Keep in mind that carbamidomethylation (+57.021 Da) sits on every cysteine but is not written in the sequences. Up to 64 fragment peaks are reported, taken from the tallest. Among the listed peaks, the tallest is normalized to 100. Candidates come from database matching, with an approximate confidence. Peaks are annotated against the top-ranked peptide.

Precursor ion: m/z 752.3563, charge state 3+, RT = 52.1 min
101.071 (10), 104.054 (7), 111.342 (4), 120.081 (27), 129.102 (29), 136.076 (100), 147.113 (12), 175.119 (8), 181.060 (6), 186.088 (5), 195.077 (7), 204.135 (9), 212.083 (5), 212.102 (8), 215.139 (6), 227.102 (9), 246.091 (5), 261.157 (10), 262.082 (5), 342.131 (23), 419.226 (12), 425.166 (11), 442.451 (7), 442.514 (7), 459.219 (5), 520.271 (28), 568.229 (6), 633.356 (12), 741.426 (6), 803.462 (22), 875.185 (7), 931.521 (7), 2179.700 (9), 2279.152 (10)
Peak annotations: imm(Q) (101.071) | imm(M) (104.054) | y1-18 (129.102) | imm(Y) (136.076) | y1 (147.113) | int QG (186.088) | y2 (204.135) | int LT (215.139) | int PE (227.102) | y3 (261.157) | int PED (342.131) | y5 (419.226) | y6 (520.271) | y7 (633.356) | y9 (803.462) | y10 (931.521)
Possible sequences:
* ETSPEDVGGM[Oxidation]YAAQGILTGTGGK (prob. 90%)
Formula: C94H151N25O37S | Error: +2.1 ppm | Intensity explained: 68% | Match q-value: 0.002 | Precursor neutral mass: 2254.047 Da | Order not shown by the fragments: E1-A13, G15-I16, G19-T20

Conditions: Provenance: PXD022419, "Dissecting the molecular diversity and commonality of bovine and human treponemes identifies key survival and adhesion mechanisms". Experimental condition: material: cell pellet. The proteins had been digested by trypsin. The instrument was Q Exactive.